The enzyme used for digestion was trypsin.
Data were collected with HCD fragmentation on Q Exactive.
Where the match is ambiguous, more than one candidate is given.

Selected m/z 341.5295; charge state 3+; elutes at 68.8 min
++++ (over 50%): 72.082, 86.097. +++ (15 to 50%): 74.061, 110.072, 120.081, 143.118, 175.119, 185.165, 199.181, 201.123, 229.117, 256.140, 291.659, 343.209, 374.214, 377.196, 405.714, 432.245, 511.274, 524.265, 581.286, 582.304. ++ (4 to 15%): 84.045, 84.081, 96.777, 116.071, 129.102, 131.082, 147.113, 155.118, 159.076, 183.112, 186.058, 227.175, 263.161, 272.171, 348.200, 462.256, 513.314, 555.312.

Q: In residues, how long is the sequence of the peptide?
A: The peptide has 10 residues.

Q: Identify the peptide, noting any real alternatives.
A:
1. VIDLAHGAAR (prob. 99%)

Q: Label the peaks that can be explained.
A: Imm-V (72.082), Imm-L/I (86.097), Imm-H (110.072), y1 (175.119), a2 (185.165), int ID-28 (201.123), int ID (229.117), y5^2+ (256.140), y6^2+ (291.659), y7^2+ (348.200), y4 (374.214), y8^2+ (405.714), y9^2+ (462.256), y5 (511.274), y6 (582.304)

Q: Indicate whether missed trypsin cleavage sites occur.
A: Zero missed sites.

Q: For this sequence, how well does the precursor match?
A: The expected m/z is 341.5296, making the error -0.2 ppm.

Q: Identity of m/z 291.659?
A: At m/z 291.659 the ion is y6^2+, which denotes the last 6 residues (AHGAAR), charge 2+.